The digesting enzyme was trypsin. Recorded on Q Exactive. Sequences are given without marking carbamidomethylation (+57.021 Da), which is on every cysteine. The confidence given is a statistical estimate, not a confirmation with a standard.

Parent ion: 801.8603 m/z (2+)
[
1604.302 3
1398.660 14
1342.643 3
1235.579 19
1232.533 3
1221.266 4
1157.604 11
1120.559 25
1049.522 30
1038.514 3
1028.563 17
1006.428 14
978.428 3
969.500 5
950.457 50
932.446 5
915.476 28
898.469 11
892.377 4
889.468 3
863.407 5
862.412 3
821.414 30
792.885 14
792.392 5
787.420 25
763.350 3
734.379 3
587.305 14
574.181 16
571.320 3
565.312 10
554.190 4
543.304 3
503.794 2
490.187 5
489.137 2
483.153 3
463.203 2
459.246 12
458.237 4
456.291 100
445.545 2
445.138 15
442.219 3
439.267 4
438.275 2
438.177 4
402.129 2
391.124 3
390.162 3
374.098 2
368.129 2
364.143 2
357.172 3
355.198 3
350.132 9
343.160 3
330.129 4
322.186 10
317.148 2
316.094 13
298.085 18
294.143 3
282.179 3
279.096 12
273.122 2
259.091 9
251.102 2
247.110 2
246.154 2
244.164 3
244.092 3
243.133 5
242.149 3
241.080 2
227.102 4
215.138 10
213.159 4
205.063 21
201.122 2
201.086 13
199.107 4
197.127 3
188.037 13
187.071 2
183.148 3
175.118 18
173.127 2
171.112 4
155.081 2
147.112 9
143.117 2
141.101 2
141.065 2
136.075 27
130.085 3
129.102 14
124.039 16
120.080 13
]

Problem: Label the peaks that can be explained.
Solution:
175.118	y1 +R
246.154	y2 +A
456.291	y4 +PL
571.320	y5 +D
734.379	y6 +Y
821.414	y7 +S
950.457	y8 +E
1049.522	y9 +V
1120.559	y10 +A
1235.579	y11 +D
1398.660	y12 +Y
205.063	b2 +GM(ox)
368.129	b3 +Y
483.153	b4 +D
554.190	b5 +A
439.267	y4-NH3
932.446	y8-H2O
141.065	b2-CH4SO
143.117	AV-CO internal
171.112	AV internal
187.071	DA internal
251.102	SY internal
279.096	YD internal
282.179	PLA internal
350.132	YDA internal
136.075	Imm-Y

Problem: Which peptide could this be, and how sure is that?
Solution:
1. GM(ox)YDAVESYDPLAR (99%)

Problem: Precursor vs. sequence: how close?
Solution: The m/z calculates to 801.8589, so the error is +1.8 ppm.

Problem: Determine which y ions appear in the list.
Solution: y1, y2, y4, y5, y6, y7, y8, y9, y10, y11 and y12.

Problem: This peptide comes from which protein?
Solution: Mitochondrial mRNA-processing protein COX24 C-terminal domain-containing protein (MEDL_31830, A0A8S3SAC8), residues 210 to 223.

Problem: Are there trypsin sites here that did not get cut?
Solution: None were missed.